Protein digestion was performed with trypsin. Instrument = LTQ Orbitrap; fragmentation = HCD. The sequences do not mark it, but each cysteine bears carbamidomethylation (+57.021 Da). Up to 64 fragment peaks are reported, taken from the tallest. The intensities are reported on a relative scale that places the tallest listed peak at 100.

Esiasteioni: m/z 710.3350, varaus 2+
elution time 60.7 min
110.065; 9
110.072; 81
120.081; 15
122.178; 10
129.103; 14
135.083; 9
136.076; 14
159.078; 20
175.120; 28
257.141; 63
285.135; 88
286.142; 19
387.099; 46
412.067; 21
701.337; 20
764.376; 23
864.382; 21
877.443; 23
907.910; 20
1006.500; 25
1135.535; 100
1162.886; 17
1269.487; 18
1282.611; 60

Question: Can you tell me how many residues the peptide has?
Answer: A total of 11 residues.

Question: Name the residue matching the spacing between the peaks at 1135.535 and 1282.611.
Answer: The spacing of 147.076 matches phenylalanine (F), whose residue mass is 147.068.

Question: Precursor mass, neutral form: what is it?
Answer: Neutral mass = 2 × (m/z − 1.00728) = 1418.655 Da.

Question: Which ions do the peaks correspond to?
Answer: 175.120 -> y1 +R; 764.376 -> y6; 877.443 -> y7 +L; 1006.500 -> y8 +E; 1135.535 -> y9 +E; 1282.611 -> y10 +F; 285.135 -> b2 +HF; 257.141 -> a2; 701.337 -> precursor-H2O(2+); 110.072 -> H immonium; 120.081 -> F immonium

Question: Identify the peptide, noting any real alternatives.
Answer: HFEELETIMDR [99%]

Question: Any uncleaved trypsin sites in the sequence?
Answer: It has none.

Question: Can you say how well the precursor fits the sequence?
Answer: The expected m/z is 710.3323, making the error +3.8 ppm.